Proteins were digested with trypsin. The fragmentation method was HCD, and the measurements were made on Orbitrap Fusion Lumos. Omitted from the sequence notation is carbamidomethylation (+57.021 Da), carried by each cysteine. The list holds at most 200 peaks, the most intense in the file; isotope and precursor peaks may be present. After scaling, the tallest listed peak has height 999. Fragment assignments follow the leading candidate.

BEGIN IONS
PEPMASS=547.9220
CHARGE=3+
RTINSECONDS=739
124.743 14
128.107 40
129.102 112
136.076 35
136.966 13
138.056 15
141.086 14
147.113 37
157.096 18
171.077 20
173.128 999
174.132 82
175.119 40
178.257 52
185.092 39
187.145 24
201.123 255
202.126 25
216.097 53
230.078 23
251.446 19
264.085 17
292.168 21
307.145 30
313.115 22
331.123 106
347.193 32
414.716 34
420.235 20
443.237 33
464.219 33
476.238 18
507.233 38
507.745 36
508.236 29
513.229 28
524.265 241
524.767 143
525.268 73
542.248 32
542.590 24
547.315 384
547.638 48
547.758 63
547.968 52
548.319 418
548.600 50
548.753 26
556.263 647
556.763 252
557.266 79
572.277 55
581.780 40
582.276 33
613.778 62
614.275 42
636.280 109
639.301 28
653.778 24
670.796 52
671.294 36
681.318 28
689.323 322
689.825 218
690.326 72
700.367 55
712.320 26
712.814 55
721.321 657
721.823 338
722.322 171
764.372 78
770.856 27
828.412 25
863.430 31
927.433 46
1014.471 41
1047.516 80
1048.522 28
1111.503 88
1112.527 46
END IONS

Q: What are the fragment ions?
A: 136.076 -> imm Y, 157.096 -> PS-CO internal, 173.128 -> a2, 174.132 -> a2 iso1, 175.119 -> y1, 185.092 -> PS internal, 201.123 -> b2, 202.126 -> b2 iso1, 216.097 -> TN internal, 230.078 -> ND internal, 292.168 -> YK internal, 313.115 -> TND-H2O internal, 331.123 -> TND internal, 443.237 -> y4-CH4SO, 464.219 -> y7 2+, 507.233 -> y4, 507.745 -> y8 2+, 508.236 -> SYKE internal, 513.229 -> b5-H2O, 524.265 -> y9-CH4SO 2+, 524.767 -> y9-CH4SO 2+ iso1, 525.268 -> y9-CH4SO 2+ iso2, 542.248 -> p-NH3 3+, 556.263 -> y9 2+, 556.763 -> y9 2+ iso1, 557.266 -> y9 2+ iso2, 572.277 -> y5-CH4SO, 581.780 -> y10-CH4SO 2+, 582.276 -> y10-CH4SO 2+ iso1, 613.778 -> y10 2+, 614.275 -> y10 2+ iso1, 636.280 -> y5, 670.796 -> y11 2+, 671.294 -> y11 2+ iso1, 689.323 -> y12-CH4SO 2+, 689.825 -> y12-CH4SO 2+ iso1, 690.326 -> y12-CH4SO 2+ iso2, 712.320 -> y12-H2O 2+, 712.814 -> y12-NH3 2+, 721.321 -> y12 2+, 721.823 -> y12 2+ iso1, 722.322 -> y12 2+ iso2, 764.372 -> y6, 770.856 -> y13 2+, 863.430 -> y7-CH4SO, 927.433 -> y7, 1014.471 -> y8, 1047.516 -> y9-CH4SO, 1048.522 -> y9-CH4SO iso1, 1111.503 -> y9

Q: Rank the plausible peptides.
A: TVTNDPSYKENAM[Oxidation]R (99%)

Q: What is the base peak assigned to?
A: For m/z 173.128, the assignment is a2: the first 2 residues (TV), charge 1+, minus CO.

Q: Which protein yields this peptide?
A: UDP-glucuronosyltransferase (Ugt2b34, Q8K154), residues 434 to 447.